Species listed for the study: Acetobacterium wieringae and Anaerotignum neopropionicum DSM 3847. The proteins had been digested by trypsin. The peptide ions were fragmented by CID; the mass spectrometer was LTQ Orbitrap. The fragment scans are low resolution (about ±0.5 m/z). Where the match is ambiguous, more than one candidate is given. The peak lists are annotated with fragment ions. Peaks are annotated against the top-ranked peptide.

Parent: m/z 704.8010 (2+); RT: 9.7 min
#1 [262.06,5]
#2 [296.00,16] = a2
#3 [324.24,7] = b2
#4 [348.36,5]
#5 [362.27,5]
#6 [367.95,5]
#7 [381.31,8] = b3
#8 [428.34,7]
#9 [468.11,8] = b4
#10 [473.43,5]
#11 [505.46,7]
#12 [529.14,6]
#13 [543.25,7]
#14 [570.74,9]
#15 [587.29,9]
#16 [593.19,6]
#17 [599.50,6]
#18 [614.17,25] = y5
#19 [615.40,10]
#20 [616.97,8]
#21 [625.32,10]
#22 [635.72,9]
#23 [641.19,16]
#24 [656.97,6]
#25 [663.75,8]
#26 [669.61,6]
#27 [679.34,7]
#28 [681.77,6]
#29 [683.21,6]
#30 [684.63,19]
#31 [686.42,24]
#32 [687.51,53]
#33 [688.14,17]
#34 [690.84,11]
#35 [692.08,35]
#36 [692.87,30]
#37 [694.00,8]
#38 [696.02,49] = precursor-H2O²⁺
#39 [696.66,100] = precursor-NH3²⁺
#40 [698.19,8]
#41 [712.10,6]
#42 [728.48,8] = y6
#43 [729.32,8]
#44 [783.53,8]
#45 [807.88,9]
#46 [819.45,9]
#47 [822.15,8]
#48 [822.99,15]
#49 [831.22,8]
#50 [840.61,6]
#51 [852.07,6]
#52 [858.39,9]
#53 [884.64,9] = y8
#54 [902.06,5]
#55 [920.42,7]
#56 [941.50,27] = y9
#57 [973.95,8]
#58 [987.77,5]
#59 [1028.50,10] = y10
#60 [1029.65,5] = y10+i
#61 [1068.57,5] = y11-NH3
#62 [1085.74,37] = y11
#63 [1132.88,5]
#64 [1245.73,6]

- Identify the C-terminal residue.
  It is lysine (K).

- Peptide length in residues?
  Residues: 13.

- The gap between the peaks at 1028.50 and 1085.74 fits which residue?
  The two peaks differ by 57.24; this matches glycine (G), residue mass 57.02.

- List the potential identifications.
  C[Carbamidomethyl]YGSGGVNSHNEK 0.99

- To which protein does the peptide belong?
  Clostridial hydrophobic W (FXB42_06730, A0A5D0WQQ7, Acetobacterium wieringae), residues 252 to 264.

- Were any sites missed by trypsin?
  No missed sites.

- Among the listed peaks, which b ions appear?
  b2, b3 and b4.